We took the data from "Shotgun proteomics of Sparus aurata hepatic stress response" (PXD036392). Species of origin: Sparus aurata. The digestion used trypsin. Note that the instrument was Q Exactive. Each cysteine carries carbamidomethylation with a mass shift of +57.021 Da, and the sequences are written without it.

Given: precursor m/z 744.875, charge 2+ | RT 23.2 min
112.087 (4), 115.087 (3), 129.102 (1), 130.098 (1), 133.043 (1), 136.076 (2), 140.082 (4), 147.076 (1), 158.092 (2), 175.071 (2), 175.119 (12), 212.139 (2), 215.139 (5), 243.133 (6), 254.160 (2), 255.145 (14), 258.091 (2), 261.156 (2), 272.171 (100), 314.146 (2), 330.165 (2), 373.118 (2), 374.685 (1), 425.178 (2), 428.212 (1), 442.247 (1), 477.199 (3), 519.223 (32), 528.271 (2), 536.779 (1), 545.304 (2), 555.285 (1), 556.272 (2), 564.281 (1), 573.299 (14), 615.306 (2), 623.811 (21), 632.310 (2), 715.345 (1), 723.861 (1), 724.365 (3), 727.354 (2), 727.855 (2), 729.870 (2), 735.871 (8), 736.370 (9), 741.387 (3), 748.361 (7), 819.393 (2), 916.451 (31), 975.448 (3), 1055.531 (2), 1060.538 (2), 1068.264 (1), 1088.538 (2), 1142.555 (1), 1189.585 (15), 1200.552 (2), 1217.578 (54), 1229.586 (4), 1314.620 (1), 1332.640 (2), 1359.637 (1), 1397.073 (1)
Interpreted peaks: 112.087 is R-NH3 immonium; 136.076 is Y immonium; 147.076 is SS-CO internal; 158.092 is y1-NH3; 175.071 is SS internal; 175.119 is y1; 215.139 is a2; 243.133 is b2; 254.160 is y2-H2O; 255.145 is y2-NH3; 272.171 is y2; 330.165 is b3; 374.685 is y6++; 477.199 is PSYE internal; 528.271 is y9-NH3++; 536.779 is y9++; 545.304 is a5; 555.285 is b5-H2O; 556.272 is b5-NH3; 564.281 is y4; 573.299 is b5; 623.811 is y11++; 724.365 is b7-NH3; 735.871 is prec-H2O++; 736.370 is prec-H2O++ M+1; 741.387 is b7; 748.361 is y6; 819.393 is y7; 916.451 is y8; 1055.531 is y9-NH3; 1060.538 is a10; 1088.538 is b10; 1142.555 is y10-NH3; 1189.585 is a11; 1200.552 is b11-NH3; 1217.578 is b11; 1229.586 is y11-NH3; 1314.620 is b12
Top hit: LESSRPAPSYEPR, probability 99%
Matched intensity: 82%
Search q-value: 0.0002
Residues the ladder does not order: L1-E2, P8-S9